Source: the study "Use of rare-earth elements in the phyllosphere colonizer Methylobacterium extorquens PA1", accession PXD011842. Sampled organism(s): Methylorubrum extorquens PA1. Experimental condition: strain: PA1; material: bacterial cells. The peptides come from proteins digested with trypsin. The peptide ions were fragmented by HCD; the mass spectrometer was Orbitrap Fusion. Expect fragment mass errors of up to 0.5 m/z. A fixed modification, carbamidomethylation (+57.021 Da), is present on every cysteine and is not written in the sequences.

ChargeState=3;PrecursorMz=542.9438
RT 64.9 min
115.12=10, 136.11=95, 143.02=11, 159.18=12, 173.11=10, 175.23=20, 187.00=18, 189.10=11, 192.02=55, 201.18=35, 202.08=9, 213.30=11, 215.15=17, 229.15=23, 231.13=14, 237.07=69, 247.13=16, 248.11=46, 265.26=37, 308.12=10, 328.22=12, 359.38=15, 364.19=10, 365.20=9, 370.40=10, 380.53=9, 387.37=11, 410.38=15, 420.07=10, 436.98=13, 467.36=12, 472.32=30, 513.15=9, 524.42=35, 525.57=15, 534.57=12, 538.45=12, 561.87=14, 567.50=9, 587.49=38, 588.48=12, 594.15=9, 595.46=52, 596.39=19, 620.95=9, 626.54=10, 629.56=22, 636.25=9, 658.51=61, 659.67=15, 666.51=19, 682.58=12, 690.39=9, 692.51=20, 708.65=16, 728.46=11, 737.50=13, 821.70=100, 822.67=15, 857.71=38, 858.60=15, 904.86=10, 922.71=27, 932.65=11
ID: DVMKESISAAASYVR
How sure: 99%
Alternative assignments: none
Mass error: +0.8 ppm | Measured neutral mass: 1625.810 Da
Annotation: 136.11 is Imm-Y; 595.46 is y5; 524.42 is y4; 175.23 is y1; 596.39 is y5 M+1; 666.51 is y6; 215.15 is b2; 525.57 is y4 M+1; 737.50 is y7; 436.98 is b8-H2O++; 328.22 is b3-H2O; 690.39 is b6; 513.15 is y10++